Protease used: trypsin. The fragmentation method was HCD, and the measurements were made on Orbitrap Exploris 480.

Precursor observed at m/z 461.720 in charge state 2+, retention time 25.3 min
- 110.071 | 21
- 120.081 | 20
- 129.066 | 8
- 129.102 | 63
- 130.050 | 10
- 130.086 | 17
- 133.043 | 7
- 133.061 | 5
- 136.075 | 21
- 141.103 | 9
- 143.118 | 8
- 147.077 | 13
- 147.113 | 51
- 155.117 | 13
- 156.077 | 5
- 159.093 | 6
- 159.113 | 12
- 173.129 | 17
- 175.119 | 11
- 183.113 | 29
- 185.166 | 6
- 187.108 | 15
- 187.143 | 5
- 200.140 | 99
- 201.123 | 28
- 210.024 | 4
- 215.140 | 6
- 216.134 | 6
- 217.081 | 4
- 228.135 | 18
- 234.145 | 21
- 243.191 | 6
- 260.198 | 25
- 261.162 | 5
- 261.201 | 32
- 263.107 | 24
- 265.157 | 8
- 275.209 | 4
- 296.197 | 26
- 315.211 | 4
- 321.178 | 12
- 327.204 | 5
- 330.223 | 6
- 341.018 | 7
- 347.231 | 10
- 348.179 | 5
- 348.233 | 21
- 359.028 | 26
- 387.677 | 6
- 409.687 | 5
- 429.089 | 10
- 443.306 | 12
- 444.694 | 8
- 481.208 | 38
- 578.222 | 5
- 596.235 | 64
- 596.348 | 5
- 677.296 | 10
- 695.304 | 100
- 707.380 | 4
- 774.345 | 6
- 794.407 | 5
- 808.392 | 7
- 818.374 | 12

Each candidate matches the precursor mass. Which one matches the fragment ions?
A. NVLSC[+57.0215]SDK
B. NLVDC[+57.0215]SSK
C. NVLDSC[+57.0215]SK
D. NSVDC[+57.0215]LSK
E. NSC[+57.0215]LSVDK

The answer is B. Matches (b and y ions) = 4 for A, 9 for B, 6 for C, 4 for D and 2 for E.

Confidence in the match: high, 99%
Annotated peaks: 129.102 -> y1-H2O, 130.086 -> y1-NH3, 133.043 -> imm C(cam), 147.113 -> y1, 200.140 -> a2, 216.134 -> y2-H2O, 228.135 -> b2, 234.145 -> y2, 321.178 -> y3, 327.204 -> b3, 481.208 -> y4, 578.222 -> y5-H2O, 596.235 -> y5, 677.296 -> y6-H2O, 695.304 -> y6, 808.392 -> y7